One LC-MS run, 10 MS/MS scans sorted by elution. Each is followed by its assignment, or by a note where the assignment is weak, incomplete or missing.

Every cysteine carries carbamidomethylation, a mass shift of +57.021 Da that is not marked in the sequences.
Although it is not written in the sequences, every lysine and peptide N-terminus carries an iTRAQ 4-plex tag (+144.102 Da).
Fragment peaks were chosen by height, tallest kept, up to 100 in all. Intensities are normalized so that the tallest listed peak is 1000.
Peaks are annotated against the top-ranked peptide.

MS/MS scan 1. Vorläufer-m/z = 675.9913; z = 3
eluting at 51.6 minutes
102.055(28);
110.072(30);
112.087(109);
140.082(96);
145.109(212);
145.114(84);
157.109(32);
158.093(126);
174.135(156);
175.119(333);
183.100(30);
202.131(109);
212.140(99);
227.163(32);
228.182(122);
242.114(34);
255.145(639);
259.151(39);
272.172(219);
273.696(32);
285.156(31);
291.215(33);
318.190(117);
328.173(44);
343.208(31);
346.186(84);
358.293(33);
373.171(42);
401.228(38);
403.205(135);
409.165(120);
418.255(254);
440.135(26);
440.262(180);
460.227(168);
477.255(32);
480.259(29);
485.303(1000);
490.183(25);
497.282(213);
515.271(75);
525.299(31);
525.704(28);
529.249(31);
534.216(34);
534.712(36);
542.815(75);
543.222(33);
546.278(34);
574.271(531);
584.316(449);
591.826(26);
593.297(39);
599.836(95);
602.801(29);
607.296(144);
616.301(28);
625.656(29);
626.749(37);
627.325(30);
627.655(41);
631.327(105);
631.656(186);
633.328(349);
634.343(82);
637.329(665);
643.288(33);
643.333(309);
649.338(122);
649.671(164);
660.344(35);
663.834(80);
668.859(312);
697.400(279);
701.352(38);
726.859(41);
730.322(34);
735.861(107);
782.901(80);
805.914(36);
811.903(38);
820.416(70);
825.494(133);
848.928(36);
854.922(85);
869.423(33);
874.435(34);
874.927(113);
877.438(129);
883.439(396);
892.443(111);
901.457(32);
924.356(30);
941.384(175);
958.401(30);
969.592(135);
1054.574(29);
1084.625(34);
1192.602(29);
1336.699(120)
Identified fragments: 175.119 [y1] | 272.172 [y2] | 343.208 [y3] | 440.262 [y4] | 497.282 [y5] | 584.316 [y6] | 697.400 [y7] | 969.592 [y8] | 485.303 [y8^2] | 1084.625 [y9] | 542.815 [y9^2] | 599.836 [y10^2] | 726.859 [y12^2] | 202.131 [b1] | 259.151 [b2] | 346.186 [b3] | 403.205 [b4] | 460.227 [b5] | 574.271 [b6] | 157.109 [y1-H2O] | 158.093 [y1-NH3] | 255.145 [y2-NH3] | 480.259 [y5-NH3] | 634.343 [y11-H3PO4^2] | 328.173 [b3-H2O] | 643.288 [b7-H2O] | 730.322 [b8-H3PO4] | 616.301 [b11-H3PO4^2] | 877.438 [b17-H3PO4^2] | 174.135 [a1] | 318.190 [a3] | 546.278 [a6] | 643.333 [precursor-H3PO4^3] | 242.114 [SGP internal] | 112.087 [immonium R-NH3] | 145.109 [tag ion]
Proposed sequence: GGSGGNSS(+79.97)NDKLSGPAPR [0.85]; alternatively GGSGGNS(+79.97)SNDKLSGPAPR [0.10]
Elemental formula: C73[13C]6H133N26[15N]2O32P
Bond coverage: 16 of 17

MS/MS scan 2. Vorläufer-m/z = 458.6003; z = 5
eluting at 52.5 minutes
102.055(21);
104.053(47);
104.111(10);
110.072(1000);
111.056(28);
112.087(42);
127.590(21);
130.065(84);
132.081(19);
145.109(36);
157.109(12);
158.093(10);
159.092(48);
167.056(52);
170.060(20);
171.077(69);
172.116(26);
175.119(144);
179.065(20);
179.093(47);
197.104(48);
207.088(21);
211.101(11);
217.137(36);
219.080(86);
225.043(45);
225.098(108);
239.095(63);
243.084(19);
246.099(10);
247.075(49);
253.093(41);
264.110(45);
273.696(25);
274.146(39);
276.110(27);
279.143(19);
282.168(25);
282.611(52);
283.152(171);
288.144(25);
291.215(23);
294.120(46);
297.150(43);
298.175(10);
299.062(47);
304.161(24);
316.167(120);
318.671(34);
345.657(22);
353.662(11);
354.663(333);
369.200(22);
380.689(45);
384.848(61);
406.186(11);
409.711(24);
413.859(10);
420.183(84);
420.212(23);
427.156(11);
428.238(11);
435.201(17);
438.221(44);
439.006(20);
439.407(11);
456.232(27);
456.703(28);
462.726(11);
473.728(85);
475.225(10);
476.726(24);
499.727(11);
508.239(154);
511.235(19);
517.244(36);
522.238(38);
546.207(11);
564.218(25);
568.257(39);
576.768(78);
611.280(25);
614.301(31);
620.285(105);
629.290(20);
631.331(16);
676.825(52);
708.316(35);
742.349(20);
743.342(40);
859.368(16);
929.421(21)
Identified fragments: 175.119 [y1] | 304.161 [y2] | 631.331 [y5] | 316.167 [y5^2] | 380.689 [y6^2] | 473.728 [y7^2] | 282.168 [b1] | 369.200 [b2] | 456.232 [b3] | 297.150 [b4^2] | 708.316 [b5] | 354.663 [b5^2] | 420.183 [b6^2] | 476.726 [b7^2] | 157.109 [y1-H2O] | 158.093 [y1-NH3] | 279.143 [y4-NH3^2] | 614.301 [y5-NH3] | 743.342 [y6-NH3] | 929.421 [y7-NH3] | 508.239 [y8-H3PO4^2] | 576.768 [y9-H3PO4^2] | 620.285 [y10-H3PO4^2] | 676.825 [y11-H3PO4^2] | 438.221 [b3-H2O] | 288.144 [b4-H2O^2] | 345.657 [b5-H2O^2] | 511.235 [b8-H2O^2] | 428.238 [a3] | 439.006 [precursor-H3PO4^5] | 197.104 [SH-CO internal] | 207.088 [SH-H2O internal] | 219.080 [DM-CO internal] | 225.098 [SH internal] | 247.075 [DM internal] | 253.093 [HD internal] | 427.156 [SSHD internal] | 102.055 [immonium E] | 104.053 [immonium M] | 110.072 [immonium H] | 112.087 [immonium R-NH3] | 159.092 [immonium W] | 145.109 [tag ion]
Proposed sequence: HSSHDMLSHS(+79.97)WEGNRER [0.75]; alternatively HSSHDMLS(+79.97)HSWEGNRER [0.20]

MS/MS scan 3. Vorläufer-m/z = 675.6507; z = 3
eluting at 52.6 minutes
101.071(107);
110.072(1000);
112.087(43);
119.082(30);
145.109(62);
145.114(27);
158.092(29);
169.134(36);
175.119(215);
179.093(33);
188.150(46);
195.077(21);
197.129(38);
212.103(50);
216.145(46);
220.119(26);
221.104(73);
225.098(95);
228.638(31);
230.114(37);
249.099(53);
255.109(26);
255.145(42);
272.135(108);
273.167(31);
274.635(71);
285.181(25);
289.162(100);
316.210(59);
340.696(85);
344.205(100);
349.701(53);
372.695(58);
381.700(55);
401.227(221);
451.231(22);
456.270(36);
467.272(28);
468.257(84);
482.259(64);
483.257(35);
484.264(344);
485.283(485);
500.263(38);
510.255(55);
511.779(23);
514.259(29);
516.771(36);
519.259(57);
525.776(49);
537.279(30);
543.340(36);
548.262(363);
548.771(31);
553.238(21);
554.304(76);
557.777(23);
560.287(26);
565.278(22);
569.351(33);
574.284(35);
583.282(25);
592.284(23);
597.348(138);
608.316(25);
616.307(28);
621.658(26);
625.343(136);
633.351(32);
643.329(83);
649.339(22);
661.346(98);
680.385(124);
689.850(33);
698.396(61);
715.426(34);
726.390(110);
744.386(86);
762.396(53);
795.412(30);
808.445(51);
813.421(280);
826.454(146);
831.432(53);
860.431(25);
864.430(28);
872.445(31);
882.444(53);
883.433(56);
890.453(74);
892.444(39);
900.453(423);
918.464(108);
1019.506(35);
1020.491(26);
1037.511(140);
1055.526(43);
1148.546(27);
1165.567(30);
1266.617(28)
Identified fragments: 175.119 [y1] | 289.162 [y2] | 485.283 [y4] | 216.145 [b1] | 273.167 [b2] | 344.205 [b3] | 401.227 [b4] | 548.262 [b5] | 661.346 [b6] | 762.396 [b7] | 890.453 [b8] | 514.259 [b9^2] | 557.777 [b10^2] | 158.092 [y1-NH3] | 272.135 [y2-NH3] | 467.272 [y4-H2O] | 468.257 [y4-NH3] | 554.304 [y5-H3PO4] | 625.343 [y6-H3PO4] | 726.390 [y7-H3PO4] | 813.421 [y8-H3PO4] | 900.453 [y9-H3PO4] | 1037.511 [y10-H3PO4] | 519.259 [y10-H3PO4^2] | 1165.567 [y11-H3PO4] | 1266.617 [y12-H3PO4] | 484.264 [b5-CH4SO] | 597.348 [b6-CH4SO] | 643.329 [b6-H2O] | 698.396 [b7-CH4SO] | 744.386 [b7-H2O] | 826.454 [b8-CH4SO] | 872.445 [b8-H2O] | 548.771 [b10-H2O^2] | 592.284 [b11-H2O^2] | 188.150 [a1] | 316.210 [a3] | 633.351 [a6] | 169.134 [PV-CO internal] | 197.129 [PV internal] | 212.103 [TQ-H2O internal] | 225.098 [HS internal] | 230.114 [TQ internal] | 101.071 [immonium Q] | 110.072 [immonium H] | 112.087 [immonium R-NH3] | 145.109 [tag ion]
Proposed sequence: AGAGM(+15.99)ITQHSSTAS(+79.97)PVNR [0.99]
Elemental formula: C76[13C]3H134N26[15N]O31PS
Bond coverage: 13 of 17

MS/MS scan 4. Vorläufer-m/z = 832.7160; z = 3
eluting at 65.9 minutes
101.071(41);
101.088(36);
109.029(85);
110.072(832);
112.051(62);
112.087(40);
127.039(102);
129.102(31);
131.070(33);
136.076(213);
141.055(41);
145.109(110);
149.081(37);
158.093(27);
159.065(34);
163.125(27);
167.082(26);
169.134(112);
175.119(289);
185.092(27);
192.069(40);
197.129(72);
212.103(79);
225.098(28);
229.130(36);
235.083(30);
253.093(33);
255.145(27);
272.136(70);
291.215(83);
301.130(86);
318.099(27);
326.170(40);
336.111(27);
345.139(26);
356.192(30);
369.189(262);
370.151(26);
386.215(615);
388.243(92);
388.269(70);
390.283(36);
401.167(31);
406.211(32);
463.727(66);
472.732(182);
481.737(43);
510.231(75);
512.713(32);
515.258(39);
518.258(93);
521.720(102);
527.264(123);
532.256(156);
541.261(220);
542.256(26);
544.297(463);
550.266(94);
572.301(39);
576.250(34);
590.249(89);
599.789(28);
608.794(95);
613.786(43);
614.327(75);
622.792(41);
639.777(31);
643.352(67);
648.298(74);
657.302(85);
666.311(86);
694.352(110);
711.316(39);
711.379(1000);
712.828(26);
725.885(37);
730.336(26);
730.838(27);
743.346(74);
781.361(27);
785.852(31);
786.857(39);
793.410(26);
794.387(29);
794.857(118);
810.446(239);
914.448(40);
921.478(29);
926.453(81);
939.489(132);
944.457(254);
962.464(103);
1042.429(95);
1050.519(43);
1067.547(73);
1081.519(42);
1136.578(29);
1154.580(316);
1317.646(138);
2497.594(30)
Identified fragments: 175.119 [y1] | 386.215 [y3] | 515.258 [y4] | 614.327 [y5] | 711.379 [y6] | 356.192 [y6^2] | 810.446 [y7] | 939.489 [y8] | 1067.547 [y9] | 1154.580 [y10] | 1317.646 [y11] | 388.243 [b2] | 1042.429 [b8] | 521.720 [b8^2] | 590.249 [b9^2] | 158.093 [y1-NH3] | 272.136 [y2-NH3] | 369.189 [y3-NH3] | 694.352 [y6-NH3] | 921.478 [y8-H2O] | 1050.519 [y9-NH3] | 1136.578 [y10-H2O] | 544.297 [b4-H3PO4] | 944.457 [b8-H3PO4] | 472.732 [b8-H3PO4^2] | 512.713 [b8-H2O^2] | 1081.519 [b9-H3PO4] | 541.261 [b9-H3PO4^2] | 622.792 [b10-H3PO4^2] | 666.311 [b11-H3PO4^2] | 730.336 [b12-H3PO4^2] | 794.857 [b13-H3PO4^2] | 167.082 [PS-H2O internal] | 169.134 [VP-CO internal] | 185.092 [PS internal] | 197.129 [VP internal] | 212.103 [PN internal] | 225.098 [DH-CO internal] | 253.093 [DH internal] | 301.130 [HY internal] | 326.170 [EVP internal] | 345.139 [SQE internal] | 401.167 [PSTD internal] | 101.071 [immonium Q] | 110.072 [immonium H] | 112.087 [immonium R-NH3] | 136.076 [immonium Y] | 145.109 [tag ion] | 730.838 [b12-H3PO4^2 iso1]
Proposed sequence: SRSS(+79.97)PSTDHYSQEVPVEPNR [0.75]; alternatively SRS(+79.97)SPSTDHYSQEVPVEPNR [0.15]; alternatively SRSSPS(+79.97)TDHYSQEVPVEPNR [0.05]

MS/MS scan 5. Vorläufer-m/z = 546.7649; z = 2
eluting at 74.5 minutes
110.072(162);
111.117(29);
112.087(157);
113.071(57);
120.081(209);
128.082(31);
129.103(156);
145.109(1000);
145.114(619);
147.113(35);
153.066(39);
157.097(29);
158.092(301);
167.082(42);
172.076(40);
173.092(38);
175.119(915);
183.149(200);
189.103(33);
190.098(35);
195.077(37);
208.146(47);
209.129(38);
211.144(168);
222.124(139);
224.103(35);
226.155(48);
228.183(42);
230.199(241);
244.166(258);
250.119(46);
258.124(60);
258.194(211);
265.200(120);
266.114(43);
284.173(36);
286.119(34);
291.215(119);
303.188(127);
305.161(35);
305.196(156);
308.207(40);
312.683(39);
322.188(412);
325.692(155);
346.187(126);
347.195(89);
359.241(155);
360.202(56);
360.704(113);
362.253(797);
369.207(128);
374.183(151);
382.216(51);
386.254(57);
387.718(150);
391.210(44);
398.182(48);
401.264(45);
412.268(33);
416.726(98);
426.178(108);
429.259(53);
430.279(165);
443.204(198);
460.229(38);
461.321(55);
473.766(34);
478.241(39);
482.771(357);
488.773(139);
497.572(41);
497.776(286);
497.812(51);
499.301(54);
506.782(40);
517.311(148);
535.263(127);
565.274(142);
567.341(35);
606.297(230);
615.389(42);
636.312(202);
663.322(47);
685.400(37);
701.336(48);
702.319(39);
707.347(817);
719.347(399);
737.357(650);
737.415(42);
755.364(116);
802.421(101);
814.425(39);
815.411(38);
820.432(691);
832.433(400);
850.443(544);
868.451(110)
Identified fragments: 175.119 [y1] | 322.188 [y2] | 258.194 [b1] | 359.241 [b2] | 430.279 [b3] | 517.311 [b4] | 158.092 [y1-NH3] | 305.161 [y2-NH3] | 391.210 [y3-H3PO4] | 478.241 [y4-H3PO4] | 565.274 [y5-H3PO4] | 636.312 [y6-H3PO4] | 737.357 [y7-H3PO4] | 412.268 [b3-H2O] | 499.301 [b4-H2O] | 820.432 [b7-H3PO4] | 230.199 [a1] | 497.776 [precursor-H3PO4^2] | 112.087 [immonium R-NH3] | 120.081 [immonium F] | 145.109 [tag ion]
Proposed sequence: ITASSS(+79.97)FR [0.98]
Elemental formula: C41[13C]3H74N12[15N]O17P
Bond coverage: 6 of 7

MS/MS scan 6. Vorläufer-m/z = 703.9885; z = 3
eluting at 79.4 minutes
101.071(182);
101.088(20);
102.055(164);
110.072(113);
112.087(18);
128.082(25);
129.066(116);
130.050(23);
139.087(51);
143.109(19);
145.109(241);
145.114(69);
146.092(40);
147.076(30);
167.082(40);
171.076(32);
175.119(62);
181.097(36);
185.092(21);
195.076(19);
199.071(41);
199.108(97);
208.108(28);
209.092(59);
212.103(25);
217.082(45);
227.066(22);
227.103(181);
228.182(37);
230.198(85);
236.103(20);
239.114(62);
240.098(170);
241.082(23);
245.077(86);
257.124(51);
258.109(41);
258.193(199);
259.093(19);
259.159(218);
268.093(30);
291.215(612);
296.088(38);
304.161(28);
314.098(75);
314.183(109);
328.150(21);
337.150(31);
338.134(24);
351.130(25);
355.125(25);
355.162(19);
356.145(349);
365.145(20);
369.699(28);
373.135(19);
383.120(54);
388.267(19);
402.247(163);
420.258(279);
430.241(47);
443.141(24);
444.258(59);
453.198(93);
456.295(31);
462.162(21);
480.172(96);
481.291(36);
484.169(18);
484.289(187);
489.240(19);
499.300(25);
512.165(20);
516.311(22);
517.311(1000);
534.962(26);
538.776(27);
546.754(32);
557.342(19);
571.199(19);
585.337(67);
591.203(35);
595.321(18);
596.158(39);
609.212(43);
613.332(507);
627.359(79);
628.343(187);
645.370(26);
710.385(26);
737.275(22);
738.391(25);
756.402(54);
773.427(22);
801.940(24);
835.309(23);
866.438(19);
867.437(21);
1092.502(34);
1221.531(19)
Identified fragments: 291.215 [y1] | 420.258 [y2] | 517.311 [y3] | 259.159 [y3^2] | 645.370 [y4] | 773.427 [y5] | 258.193 [b1] | 484.289 [b3] | 613.332 [b4] | 710.385 [b5] | 402.247 [y2-H2O] | 499.300 [y3-H2O] | 627.359 [y4-H2O] | 628.343 [y4-NH3] | 314.183 [y4-H2O^2] | 756.402 [y5-NH3] | 595.321 [b4-H2O] | 866.438 [b7-H3PO4] | 230.198 [a1] | 456.295 [a3] | 585.337 [a4] | 199.071 [SE-H2O internal] | 199.108 [PE-CO internal] | 209.092 [PE-H2O internal] | 217.082 [SE internal] | 227.066 [ED-H2O internal] | 227.103 [PE internal] | 240.098 [EQ-H2O internal] | 241.082 [EE-H2O internal] | 245.077 [ED internal] | 257.124 [QQ internal] | 258.109 [EQ internal] | 259.093 [EE internal] | 337.150 [QPE-H2O internal] | 338.134 [PEE-H2O internal] | 355.125 [DEQ-H2O internal] | 355.162 [QPE internal] | 356.145 [PEE internal] | 373.135 [DEQ internal] | 453.198 [PEEP internal] | 596.158 [PS(+79.97)SED internal] | 101.071 [immonium Q] | 102.055 [immonium E] | 145.109 [tag ion] | 867.437 [b7-H3PO4 iso1]
Proposed sequence: LPEEPS(+79.97)SEDEQQPEK [0.50]; alternatively LPEEPSS(+79.97)EDEQQPEK [0.45]

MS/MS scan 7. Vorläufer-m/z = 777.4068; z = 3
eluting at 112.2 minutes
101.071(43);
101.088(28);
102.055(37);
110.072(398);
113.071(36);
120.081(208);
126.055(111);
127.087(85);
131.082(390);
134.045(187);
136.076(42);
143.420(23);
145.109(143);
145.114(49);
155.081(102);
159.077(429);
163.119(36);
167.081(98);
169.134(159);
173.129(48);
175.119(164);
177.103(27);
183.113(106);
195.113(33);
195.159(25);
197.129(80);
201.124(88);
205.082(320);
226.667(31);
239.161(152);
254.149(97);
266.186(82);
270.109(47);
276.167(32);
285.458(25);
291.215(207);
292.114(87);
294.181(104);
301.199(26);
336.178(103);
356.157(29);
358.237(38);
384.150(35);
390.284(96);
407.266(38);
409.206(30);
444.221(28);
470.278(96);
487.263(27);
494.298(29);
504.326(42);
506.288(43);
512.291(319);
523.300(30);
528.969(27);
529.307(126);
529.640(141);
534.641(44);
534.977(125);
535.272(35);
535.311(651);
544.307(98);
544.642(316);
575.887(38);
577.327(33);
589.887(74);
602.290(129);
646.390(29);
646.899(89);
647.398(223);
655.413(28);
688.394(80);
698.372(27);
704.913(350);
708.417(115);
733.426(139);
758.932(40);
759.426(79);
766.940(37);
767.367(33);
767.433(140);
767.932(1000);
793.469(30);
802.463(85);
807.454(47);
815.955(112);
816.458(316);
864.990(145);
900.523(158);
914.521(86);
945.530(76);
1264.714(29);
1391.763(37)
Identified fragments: 134.045 [y1] | 205.082 [y2] | 292.114 [y3] | 698.372 [y7] | 589.887 [b7^2] | 647.398 [b8^2] | 704.913 [b9^2] | 733.426 [b10^2] | 767.932 [b11-H3PO4^2] | 816.458 [b12-H3PO4^2] | 864.990 [b13-H3PO4^2] | 914.521 [b14-H3PO4^2] | 294.181 [PPV internal] | 407.266 [PPVL internal] | 494.298 [PPVLS internal] | 120.081 [immonium F] | 145.109 [tag ion]
Proposed sequence: KAASFLKDDGS(+79.97)PPVLSAD [0.99]
Elemental formula: C92[13C]9H165N23[15N]3O34P
Bond coverage: 8 of 17
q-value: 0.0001

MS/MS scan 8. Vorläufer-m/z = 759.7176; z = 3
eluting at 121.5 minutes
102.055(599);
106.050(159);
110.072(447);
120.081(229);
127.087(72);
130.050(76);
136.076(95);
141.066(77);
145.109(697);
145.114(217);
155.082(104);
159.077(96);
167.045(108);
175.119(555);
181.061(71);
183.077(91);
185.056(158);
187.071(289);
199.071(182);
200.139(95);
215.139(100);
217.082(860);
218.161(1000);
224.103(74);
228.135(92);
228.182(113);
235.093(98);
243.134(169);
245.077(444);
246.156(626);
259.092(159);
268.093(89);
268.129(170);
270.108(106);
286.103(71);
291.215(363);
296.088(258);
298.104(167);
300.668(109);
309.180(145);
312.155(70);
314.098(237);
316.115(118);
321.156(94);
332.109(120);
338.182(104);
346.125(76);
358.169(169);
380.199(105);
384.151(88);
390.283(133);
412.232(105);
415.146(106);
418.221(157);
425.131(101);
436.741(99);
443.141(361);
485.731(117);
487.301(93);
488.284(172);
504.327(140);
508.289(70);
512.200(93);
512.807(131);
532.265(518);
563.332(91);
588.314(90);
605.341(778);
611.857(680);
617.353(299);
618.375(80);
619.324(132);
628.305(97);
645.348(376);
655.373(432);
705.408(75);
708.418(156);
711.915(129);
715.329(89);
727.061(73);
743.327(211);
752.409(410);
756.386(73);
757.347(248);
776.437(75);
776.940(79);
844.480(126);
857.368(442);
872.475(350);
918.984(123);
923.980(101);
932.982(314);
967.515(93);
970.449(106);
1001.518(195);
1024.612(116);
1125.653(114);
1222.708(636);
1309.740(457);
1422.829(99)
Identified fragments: 175.119 [y1] | 338.182 [y2] | 508.289 [y4] | 605.341 [y5] | 752.409 [y6] | 1024.612 [y7] | 512.807 [y7^2] | 1125.653 [y8] | 563.332 [y8^2] | 1222.708 [y9] | 611.857 [y9^2] | 1309.740 [y10] | 655.373 [y10^2] | 1422.829 [y11] | 711.915 [y11^2] | 776.437 [y12^2] | 246.156 [b1] | 321.156 [y2-NH3] | 588.314 [y5-NH3] | 918.984 [y15-H3PO4^2] | 967.515 [y16-H3PO4^2] | 412.232 [b3-H3PO4] | 628.305 [b5-H3PO4] | 757.347 [b6-H3PO4] | 218.161 [a1] | 727.061 [precursor-H3PO4^3] | 346.125 [SEE internal] | 618.375 [PTKF internal] | 102.055 [immonium E] | 120.081 [immonium F] | 136.076 [immonium Y] | 145.109 [tag ion] | 776.940 [y12^2 iso1]
Proposed sequence: TPS(+79.97)SEEISPTKFPGLYR [0.55]; alternatively TPSS(+79.97)EEISPTKFPGLYR [0.45]

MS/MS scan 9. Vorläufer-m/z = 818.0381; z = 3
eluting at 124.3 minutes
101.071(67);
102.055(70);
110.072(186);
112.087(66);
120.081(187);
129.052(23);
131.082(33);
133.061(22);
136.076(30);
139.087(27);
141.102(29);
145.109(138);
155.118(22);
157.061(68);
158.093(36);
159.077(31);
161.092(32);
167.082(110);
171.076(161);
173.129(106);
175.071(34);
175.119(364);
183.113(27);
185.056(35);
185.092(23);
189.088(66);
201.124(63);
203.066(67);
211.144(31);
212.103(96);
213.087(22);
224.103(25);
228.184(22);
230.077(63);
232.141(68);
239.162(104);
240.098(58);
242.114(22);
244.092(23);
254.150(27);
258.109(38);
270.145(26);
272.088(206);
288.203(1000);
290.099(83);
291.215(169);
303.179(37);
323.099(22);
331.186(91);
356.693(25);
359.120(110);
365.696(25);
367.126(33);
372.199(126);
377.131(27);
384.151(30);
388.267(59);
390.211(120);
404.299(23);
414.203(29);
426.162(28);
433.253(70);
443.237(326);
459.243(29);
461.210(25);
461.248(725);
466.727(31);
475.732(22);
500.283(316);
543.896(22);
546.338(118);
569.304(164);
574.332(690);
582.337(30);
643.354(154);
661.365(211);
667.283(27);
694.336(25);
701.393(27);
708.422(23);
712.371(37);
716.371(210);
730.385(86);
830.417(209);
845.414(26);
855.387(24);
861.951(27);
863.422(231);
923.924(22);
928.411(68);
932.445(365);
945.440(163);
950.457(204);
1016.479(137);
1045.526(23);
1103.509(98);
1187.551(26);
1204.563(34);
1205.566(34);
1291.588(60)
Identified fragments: 175.119 [y1] | 288.203 [y2] | 500.283 [y4] | 667.283 [y5] | 232.141 [b1] | 303.179 [b2] | 390.211 [b3] | 461.248 [b4] | 574.332 [b5] | 661.365 [b6] | 863.422 [b8] | 950.457 [b9] | 158.093 [y1-NH3] | 569.304 [y5-H3PO4] | 716.371 [y6-H3PO4] | 830.417 [y7-H3PO4] | 945.440 [y8-H3PO4] | 1016.479 [y9-H3PO4] | 1103.509 [y10-H3PO4] | 1204.563 [y11-H3PO4] | 1291.588 [y12-H3PO4] | 372.199 [b3-H2O] | 443.237 [b4-H2O] | 643.354 [b6-H2O] | 730.385 [b7-H2O] | 845.414 [b8-H2O] | 932.445 [b9-H2O] | 1045.526 [b10-H2O] | 433.253 [a4] | 546.338 [a5] | 131.082 [AS-CO internal] | 157.061 [SS-H2O internal] | 159.077 [AS internal] | 161.092 [ST-CO internal] | 171.076 [ST-H2O internal] | 173.129 [IS-CO internal] | 175.071 [SS internal] | 183.113 [IS-H2O internal] | 185.056 [SD-H2O internal] | 185.092 [PD-CO internal] | 189.088 [ST internal] | 201.124 [IS internal] | 203.066 [SD internal] | 213.087 [PD internal] | 230.077 [DN internal] | 272.088 [SSD-H2O internal] | 290.099 [SSD internal] | 377.131 [SSDS internal] | 112.087 [immonium R-NH3] | 120.081 [immonium F] | 145.109 [tag ion] | 1205.566 [y11-H3PO4 iso1]
Proposed sequence: SASAISSDSISTSADNFS(+79.97)PDLR [0.99]
Elemental formula: C95[13C]3H159N27[15N]O43P
Bond coverage: 12 of 21
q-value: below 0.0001

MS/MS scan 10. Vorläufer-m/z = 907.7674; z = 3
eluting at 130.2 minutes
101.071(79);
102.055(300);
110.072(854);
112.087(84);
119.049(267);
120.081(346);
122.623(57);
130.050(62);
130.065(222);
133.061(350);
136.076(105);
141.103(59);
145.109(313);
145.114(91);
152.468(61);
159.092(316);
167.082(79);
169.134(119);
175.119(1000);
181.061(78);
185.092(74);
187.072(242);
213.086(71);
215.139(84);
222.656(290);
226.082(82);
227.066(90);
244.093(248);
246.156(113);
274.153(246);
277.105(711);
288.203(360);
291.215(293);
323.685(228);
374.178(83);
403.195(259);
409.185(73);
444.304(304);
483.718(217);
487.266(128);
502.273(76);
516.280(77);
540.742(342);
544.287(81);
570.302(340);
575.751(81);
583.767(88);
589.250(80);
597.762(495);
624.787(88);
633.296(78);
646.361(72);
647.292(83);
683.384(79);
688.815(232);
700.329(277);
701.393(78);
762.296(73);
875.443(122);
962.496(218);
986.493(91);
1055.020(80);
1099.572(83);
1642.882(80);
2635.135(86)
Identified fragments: 175.119 [y1] | 444.304 [y3] | 222.656 [y3^2] | 646.361 [y5] | 323.685 [y5^2] | 962.496 [y16^2] | 274.153 [b1] | 403.195 [b2] | 516.280 [b3] | 986.493 [y8-NH3] | 1099.572 [y9-NH3] | 700.329 [b5-H3PO4] | 483.718 [b7-H3PO4^2] | 540.742 [b8-H3PO4^2] | 597.762 [b9-H3PO4^2] | 647.292 [b10-H3PO4^2] | 246.156 [a1] | 215.139 [TI internal] | 226.082 [EN-H2O internal] | 244.093 [EN internal] | 102.055 [immonium E] | 110.072 [immonium H] | 112.087 [immonium R-NH3] | 145.109 [tag ion]
Proposed sequence: EEIS(+79.97)DHENNVTILLEDSDLRR [0.99]
Elemental formula: C107[13C]3H182N32[15N]O45P
Bond coverage: 7 of 20
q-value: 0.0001

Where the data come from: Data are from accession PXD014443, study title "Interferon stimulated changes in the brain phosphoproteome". Species sampled: Mus musculus. Experimental condition: material: primary astrocytes; extract: singly phosphorylated peptides; fraction: 2. Protein cleavage by trypsin. Note that the instrument was Q Exactive.